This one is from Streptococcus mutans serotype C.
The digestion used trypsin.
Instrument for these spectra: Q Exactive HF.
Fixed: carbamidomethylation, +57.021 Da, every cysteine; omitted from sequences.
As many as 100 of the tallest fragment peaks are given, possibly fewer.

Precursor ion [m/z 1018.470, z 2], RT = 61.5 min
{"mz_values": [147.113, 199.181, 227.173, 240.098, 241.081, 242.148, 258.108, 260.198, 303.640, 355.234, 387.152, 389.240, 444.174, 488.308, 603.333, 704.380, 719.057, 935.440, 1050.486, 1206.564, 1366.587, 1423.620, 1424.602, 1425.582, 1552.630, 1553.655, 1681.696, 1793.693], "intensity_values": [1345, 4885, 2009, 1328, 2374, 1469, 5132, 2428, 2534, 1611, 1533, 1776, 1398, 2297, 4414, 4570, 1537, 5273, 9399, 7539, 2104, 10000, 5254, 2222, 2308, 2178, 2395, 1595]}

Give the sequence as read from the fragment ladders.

Taking the precursor at m/z 1018.470 with its charge of 2+, we get a neutral mass of 2034.925 Da.

y ladder, read from the C-terminal end, beginning with water plus a proton (19.018):
y1 147.113: +128.095 = K
y2 260.198: +113.085 = L/I
y3 389.240: +129.042 = E
y4 488.308: +99.068 = V
y5 603.333: +115.025 = D
y6 704.380: +101.047 = T
y8 935.440: +231.060 = maybe A + C(+57.02); order not shown
y9 1050.486: +115.046 = D
y11 1206.564: +156.078 = maybe G + V; order not shown
y12 1366.587: +160.023 = C(+57.02)
y13 1423.620: +57.033 = G
y15 1681.696: +258.076 = perhaps E + E
The last y ion falls 354.24 short of MH+, which corresponds to an unread stretch

Beginning at a proton (1.007), read the b ions from the N-terminus:
b2 227.173: +226.166 = perhaps L/I + L/I
b3 355.234: +128.061 = Q

What the steps support is [226.166]Q[258.076]GC[156.078]D[231.060]TDVELK; they leave the rest open. L is written for L/I.

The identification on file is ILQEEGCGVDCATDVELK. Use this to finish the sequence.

Gap 226.166 -> IL (226.168)
Gap 258.076 -> EE (258.085)
Gap 156.078 -> GV (156.090)
Gap 231.060 -> C(cam)A (231.068)
Total: 2034.924 Da calculated, 2034.925 Da from the precursor.

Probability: 99%
Identified fragments: 147.113 -> y1 | 199.181 -> a2 | 227.173 -> b2 | 240.098 -> int QE-H2O | 242.148 -> int LQ | 258.108 -> int QE | 260.198 -> y2 | 355.234 -> b3 | 387.152 -> int QEE | 389.240 -> y3 | 444.174 -> int QEEG | 488.308 -> y4 | 603.333 -> y5 | 704.380 -> y6 | 935.440 -> y8 | 1050.486 -> y9 | 1206.564 -> y11 | 1366.587 -> y12 | 1423.620 -> y13 | 1681.696 -> y15